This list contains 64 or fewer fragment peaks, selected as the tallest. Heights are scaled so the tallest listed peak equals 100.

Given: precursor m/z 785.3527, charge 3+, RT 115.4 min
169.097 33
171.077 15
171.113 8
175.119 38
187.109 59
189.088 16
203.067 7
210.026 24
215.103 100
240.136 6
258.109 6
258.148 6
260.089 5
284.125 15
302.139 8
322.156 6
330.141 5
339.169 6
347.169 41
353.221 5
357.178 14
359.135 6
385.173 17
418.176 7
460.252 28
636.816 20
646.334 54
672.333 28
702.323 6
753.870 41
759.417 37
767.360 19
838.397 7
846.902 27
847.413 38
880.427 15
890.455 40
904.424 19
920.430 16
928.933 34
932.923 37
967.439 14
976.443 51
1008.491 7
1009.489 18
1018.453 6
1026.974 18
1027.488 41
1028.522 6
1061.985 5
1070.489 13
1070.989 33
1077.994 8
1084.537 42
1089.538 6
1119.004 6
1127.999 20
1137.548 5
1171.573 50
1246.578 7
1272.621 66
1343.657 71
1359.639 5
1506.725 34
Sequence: VDSTSGDWYATSGHMIWIGDR
Probability correct: 50%
Competing matches: VDSTSGDWYATSGHMLWIGDR (prob. 50%)
These differ only by I and L, which have the same mass.
Observed mass: 2353.036 Da
Annotation, taking the likeliest candidate: 171.077 internal-ST-H2O, 171.113 internal-IG, 175.119 y1+, 187.109 a2+, 189.088 internal-ST, 203.067 internal-DS, 215.103 b2+, 260.089 internal-SGD, 284.125 b3-H2O+, 302.139 b3+, 330.141 y3-NH3+, 347.169 y3+, 359.135 internal-GDW, 385.173 b4-H2O+, 460.252 y4+, 636.816 y11++, 646.334 y5+, 672.333 y12++, 753.870 y13++, 759.417 y6+, 838.397 y14-NH3++, 846.902 y14++, 890.455 y7+, 904.424 y15++, 932.923 y16++, 967.439 y17-H2O++, 976.443 y17++, 1018.453 y18-NH3++, 1026.974 y18++, 1061.985 y19-NH3++, 1070.489 y19++, 1070.989 y19++ 13C, 1084.537 y9+, 1119.004 y20-H2O++, 1127.999 y20++, 1171.573 y10+, 1272.621 y11+, 1343.657 y12+, 1506.725 y13+

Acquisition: Digest: trypsin. The instrument in this experiment was Q Exactive.